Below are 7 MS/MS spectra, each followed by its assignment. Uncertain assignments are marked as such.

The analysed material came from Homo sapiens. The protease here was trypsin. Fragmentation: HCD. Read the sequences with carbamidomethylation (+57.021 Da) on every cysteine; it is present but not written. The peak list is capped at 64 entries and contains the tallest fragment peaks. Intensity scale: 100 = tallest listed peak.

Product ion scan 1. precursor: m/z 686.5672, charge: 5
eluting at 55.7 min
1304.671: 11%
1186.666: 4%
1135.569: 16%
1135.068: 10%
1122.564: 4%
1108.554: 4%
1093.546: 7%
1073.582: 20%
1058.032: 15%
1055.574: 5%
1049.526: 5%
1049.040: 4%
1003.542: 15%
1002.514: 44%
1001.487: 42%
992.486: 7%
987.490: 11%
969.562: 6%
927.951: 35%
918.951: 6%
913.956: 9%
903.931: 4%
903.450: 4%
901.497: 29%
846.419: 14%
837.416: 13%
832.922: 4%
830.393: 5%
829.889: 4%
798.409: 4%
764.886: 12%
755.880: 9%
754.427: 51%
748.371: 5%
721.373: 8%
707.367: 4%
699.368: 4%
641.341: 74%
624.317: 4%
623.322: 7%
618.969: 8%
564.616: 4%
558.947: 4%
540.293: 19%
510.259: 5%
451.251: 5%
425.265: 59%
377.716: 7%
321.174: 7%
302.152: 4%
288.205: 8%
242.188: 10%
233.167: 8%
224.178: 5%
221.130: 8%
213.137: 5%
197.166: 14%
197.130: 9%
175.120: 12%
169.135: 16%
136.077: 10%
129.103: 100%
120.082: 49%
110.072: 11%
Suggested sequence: KIPVVFRLQEGYDHSYYFIATFITDHIR [very likely]
Mass error: +8.1 ppm; Precursor neutral mass: 3427.800 Da
Annotation: 175.12: y1, 288.21: y2, 425.27: y3, 213.14: y3^2+, 540.29: y4, 641.34: y5, 321.17: y5^2+, 754.43: y6, 377.72: y6^2+, 901.50: y7, 451.25: y7^2+, 1073.58: y9, 1186.67: y10, 242.19: b2, 699.37: b17^3+, 624.32: y5-NH3, 1055.57: y9-H2O, 224.18: b2-H2O, 169.14: int. PV-CO, 197.13: int. PV, 110.07: immonium H, 120.08: immonium F, 136.08: immonium Y

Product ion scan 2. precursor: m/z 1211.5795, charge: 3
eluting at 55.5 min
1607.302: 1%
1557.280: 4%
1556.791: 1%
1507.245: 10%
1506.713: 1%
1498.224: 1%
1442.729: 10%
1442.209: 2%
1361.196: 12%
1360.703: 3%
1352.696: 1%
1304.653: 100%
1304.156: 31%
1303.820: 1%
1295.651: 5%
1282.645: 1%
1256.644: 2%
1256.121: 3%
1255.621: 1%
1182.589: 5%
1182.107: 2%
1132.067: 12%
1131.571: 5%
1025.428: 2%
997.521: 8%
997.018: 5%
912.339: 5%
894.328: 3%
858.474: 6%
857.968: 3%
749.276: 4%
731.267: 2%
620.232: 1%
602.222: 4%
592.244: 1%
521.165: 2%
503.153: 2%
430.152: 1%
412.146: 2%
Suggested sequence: DGSCTVEYIPFTPGDYDVN(deam)ITFGGRPIPGSPFR [very likely]
Mass error: +6.5 ppm; Precursor neutral mass: 3631.717 Da
Annotation: 858.47: y16^2+, 997.52: y18^2+, 1132.07: y21^2+, 1182.59: y22^2+, 1256.12: y23^2+, 1304.65: y24^2+, 1361.20: y25^2+, 1442.73: y26^2+, 1507.25: y27^2+, 1556.79: y28^2+, 1607.30: y29^2+, 521.17: b5, 620.23: b6, 749.28: b7, 912.34: b8, 1025.43: b9, 1295.65: y24-H2O^2+, 1352.70: y25-NH3^2+, 1498.22: y27-H2O^2+, 503.15: b5-H2O, 602.22: b6-H2O, 731.27: b7-H2O, 894.33: b8-H2O, 592.24: a6, 1557.28: y28^2+ isotope

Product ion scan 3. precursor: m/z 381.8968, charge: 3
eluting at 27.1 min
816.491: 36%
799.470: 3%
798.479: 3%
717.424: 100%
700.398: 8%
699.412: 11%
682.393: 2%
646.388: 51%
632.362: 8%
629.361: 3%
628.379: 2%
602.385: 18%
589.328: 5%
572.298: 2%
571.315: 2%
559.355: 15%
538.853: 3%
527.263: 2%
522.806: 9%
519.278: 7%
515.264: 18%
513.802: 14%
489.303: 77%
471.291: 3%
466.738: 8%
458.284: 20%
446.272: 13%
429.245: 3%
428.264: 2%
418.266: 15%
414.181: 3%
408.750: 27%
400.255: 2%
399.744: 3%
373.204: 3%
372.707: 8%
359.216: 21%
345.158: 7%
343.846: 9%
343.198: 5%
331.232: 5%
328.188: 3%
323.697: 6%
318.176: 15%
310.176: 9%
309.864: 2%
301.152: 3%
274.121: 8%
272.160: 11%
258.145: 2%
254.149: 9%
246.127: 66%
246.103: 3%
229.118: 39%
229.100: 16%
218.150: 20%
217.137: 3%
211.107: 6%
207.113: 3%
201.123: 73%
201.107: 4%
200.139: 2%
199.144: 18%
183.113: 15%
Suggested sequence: VEVVASLKNGK [near certain]
Mass error: +2.3 ppm; Precursor neutral mass: 1142.669 Da
Annotation: 318.18: y3, 446.27: y4, 559.36: y5, 646.39: y6, 323.70: y6^2+, 717.42: y7, 359.22: y7^2+, 816.49: y8, 408.75: y8^2+, 458.28: y9^2+, 522.81: y10^2+, 229.12: b2, 328.19: b3, 301.15: y3-NH3, 428.26: y4-H2O, 429.25: y4-NH3, 628.38: y6-H2O, 629.36: y6-NH3, 699.41: y7-H2O, 700.40: y7-NH3, 798.48: y8-H2O, 799.47: y8-NH3, 399.74: y8-H2O^2+, 513.80: y10-H2O^2+, 211.11: b2-H2O, 310.18: b3-H2O, 201.12: a2, 199.14: int. VV, 254.15: int. ASL-H2O, 258.15: int. VAS, 272.16: int. ASL, 400.26: int. ASLK

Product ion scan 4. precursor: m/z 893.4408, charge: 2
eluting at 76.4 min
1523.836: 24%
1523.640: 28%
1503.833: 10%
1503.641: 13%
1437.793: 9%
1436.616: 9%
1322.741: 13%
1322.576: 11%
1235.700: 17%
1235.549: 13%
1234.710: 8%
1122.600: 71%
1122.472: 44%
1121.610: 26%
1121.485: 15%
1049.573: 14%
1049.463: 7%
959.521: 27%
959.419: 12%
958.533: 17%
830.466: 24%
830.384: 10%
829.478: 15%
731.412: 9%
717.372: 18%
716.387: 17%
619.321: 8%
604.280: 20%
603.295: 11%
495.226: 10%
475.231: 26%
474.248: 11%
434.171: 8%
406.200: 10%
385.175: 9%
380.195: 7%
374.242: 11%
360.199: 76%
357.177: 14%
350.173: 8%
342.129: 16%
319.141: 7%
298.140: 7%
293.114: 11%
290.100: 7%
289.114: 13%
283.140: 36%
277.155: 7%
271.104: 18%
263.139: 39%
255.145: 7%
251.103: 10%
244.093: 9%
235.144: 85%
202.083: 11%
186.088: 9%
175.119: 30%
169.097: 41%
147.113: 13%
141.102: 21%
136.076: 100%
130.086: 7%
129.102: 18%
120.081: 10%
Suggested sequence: VYSNSIYELLEN(deam)GQR [toss-up]; or PANPDEIGNFIDENLK [long shot]
Precursor neutral mass: 1784.867 Da
Annotation (best match): 175.12: y1, 360.20: y3, 475.23: y4, 604.28: y5, 263.14: b2, 350.17: b3, 235.14: a2, 271.10: int. SNS-H2O, 289.11: int. SNS, 406.20: int. IYE, 136.08: immonium Y

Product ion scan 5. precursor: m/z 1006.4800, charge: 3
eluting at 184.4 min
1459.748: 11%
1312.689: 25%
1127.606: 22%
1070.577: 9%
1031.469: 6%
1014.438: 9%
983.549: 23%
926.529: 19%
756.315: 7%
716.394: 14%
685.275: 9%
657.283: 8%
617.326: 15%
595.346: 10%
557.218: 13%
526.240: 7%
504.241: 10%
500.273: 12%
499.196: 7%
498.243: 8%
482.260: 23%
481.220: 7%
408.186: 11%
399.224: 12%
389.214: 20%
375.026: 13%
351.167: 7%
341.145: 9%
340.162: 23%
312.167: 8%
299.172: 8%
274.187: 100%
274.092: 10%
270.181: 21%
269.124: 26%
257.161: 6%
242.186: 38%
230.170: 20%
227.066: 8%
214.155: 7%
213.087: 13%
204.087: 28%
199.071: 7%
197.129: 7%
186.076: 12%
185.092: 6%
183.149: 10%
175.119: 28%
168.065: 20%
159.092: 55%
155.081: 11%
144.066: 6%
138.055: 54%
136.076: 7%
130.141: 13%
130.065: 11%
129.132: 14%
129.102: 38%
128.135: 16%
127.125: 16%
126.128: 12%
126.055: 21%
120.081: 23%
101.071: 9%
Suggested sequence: QLGCGWAMSAPGN(deam)ARFGQGSGPIVLDDVR [toss-up]; or QLGCGWAMSAPGNARFGQGSGPIVLDDVR via the M+1 peak [long shot]; or Q(deam)LGCGWAMSAPGNARFGQGSGPIVLDDVR [long shot]
Precursor neutral mass: 3016.418 Da
Annotation (best match): 175.12: y1, 274.19: y2, 389.21: y3, 504.24: y4, 617.33: y5, 716.39: y6, 926.53: y8, 983.55: y9, 1070.58: y10, 1127.61: y11, 1312.69: y13, 1459.75: y14, 299.17: b3, 257.16: y2-NH3, 499.20: b5-NH3, 685.28: b6-NH3, 756.32: b7-NH3, 101.07: a1, 214.16: a2, 155.08: int. PG, 341.15: int. APGN(deam), 120.08: immonium F, 159.09: immonium W

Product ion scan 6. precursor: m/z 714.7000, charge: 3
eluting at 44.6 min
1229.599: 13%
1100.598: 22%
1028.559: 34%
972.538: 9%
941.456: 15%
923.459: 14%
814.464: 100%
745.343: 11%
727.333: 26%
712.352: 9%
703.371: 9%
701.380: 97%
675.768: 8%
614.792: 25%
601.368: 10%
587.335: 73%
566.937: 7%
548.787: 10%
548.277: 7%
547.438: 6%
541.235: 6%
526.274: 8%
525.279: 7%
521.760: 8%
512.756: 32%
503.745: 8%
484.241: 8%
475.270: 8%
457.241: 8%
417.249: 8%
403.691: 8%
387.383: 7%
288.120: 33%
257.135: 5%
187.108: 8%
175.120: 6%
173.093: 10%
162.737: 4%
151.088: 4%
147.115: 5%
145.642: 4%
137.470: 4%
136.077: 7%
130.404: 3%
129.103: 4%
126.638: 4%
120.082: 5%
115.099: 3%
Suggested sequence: EAGTKEEPVTADVINPMALR via the M+1 peak [very likely]
Precursor neutral mass: 2141.078 Da (M+1 peak)
Annotation: 175.12: y1, 587.34: y5, 701.38: y6, 814.46: y7, 1028.56: y9, 745.34: b7, 941.46: b9, 521.76: b10^2+, 614.79: b12^2+, 727.33: b7-H2O, 923.46: b9-H2O, 512.76: b10-H2O^2+, 548.28: b11-H2O^2+, 712.35: b14-NH3^2+, 173.09: a2, 288.12: int. TAD, 484.24: int. KEEP

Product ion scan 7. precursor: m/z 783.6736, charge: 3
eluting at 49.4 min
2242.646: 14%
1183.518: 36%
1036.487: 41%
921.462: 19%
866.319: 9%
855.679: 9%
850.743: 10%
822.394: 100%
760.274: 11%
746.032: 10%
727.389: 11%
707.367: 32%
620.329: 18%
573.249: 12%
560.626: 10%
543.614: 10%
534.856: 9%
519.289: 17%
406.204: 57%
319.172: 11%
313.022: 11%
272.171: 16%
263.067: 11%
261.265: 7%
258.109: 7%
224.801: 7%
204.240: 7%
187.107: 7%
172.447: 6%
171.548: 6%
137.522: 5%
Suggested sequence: MDSEDSISSTIM(ox)DVDSTISSGR [very likely]; or M(ox)DSEDSISSTIMDVDSTISSGR [long shot]
The peaks do not settle the modification site.
Mass error: -0.2 ppm; Precursor neutral mass: 2347.999 Da
Annotation (best match): 319.17: y3, 406.20: y4, 519.29: y5, 620.33: y6, 707.37: y7, 822.39: y8, 921.46: y9, 1036.49: y10, 1183.52: y11, 760.27: b7-H2O, 263.07: int. M(ox)D